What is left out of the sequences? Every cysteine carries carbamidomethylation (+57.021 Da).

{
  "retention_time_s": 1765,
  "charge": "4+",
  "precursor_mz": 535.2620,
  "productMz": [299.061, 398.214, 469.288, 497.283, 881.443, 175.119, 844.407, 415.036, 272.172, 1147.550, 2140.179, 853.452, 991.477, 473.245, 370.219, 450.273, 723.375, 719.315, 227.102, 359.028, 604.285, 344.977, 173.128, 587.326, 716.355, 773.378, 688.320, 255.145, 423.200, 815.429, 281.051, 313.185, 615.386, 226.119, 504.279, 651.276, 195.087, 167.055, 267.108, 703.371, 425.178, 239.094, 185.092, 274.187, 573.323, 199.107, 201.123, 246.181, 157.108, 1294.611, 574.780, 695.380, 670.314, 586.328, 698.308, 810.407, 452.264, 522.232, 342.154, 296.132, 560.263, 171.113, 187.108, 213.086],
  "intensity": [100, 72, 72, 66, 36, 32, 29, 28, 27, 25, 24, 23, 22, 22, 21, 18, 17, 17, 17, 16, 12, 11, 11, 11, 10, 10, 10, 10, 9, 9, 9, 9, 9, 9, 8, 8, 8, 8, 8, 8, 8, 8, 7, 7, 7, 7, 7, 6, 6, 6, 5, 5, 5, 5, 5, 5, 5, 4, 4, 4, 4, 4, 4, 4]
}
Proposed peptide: RPSGVPESAHEFPCHGFVK (confidence 0.99)
Calculated mass: 2137.0163 Da
Mass error: +1.2 ppm
Backbone bonds with an ion: 10 of 18
Observed mass: 2137.019 Da
Residues the ladder does not order: R1-G4, P6-E7, H10-E11, P13-C14, G16-F17, V18-K19
Ion assignments: {"246.181": "y2", "296.132": "internal-SAH", "342.154": "internal-HGF", "370.219": "a4", "398.214": "b4", "425.178": "internal-ESAH", "450.273": "y4", "469.288": "a5", "497.283": "b5", "522.232": "internal-PESAH", "587.326": "y5", "695.380": "a7", "698.308": "internal-PCHGFV", "723.375": "b7", "810.407": "b8", "844.407": "y7", "853.452": "a9", "881.443": "b9", "991.477": "y8", "1147.550": "b11", "1294.611": "b12"}

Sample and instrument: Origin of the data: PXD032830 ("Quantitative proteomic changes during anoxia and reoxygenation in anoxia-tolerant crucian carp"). The digesting enzyme was trypsin. Acquisition instrument: Q Exactive.